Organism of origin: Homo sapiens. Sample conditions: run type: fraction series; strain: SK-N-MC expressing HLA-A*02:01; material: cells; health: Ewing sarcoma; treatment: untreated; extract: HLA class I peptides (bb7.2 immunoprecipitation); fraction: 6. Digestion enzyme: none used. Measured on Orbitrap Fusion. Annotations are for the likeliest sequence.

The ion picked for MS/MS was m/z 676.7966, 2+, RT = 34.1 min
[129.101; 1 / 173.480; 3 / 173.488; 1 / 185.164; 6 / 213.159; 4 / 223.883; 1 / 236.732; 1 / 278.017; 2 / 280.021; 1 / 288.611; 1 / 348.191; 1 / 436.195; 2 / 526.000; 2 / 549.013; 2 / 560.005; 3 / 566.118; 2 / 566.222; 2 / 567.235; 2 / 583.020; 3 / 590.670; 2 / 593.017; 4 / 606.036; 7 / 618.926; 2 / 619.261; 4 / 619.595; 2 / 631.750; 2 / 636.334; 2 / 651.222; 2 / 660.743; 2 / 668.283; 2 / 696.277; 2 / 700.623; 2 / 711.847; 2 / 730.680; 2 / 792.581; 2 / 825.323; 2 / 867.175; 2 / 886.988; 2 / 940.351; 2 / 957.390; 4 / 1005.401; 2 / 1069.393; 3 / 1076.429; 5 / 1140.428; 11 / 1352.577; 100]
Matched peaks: 567.24 y4, 696.28 y5 +E, 825.32 y6 +E, 940.35 y7 +D, 1069.39 y8 +E, 1140.43 y9 +A, 213.16 b2 +VL, 1076.43 y9-CH4SO, 185.16 a2, 668.28 p-NH3²⁺, 1352.58 p
First choice: VLAEDEEM[Oxidation]NRM
ID confidence: moderate, 70%
Close rivals: VLAEDEEMNRM[Oxidation] [very weak, 30%]
Observed mass: 1351.579 Da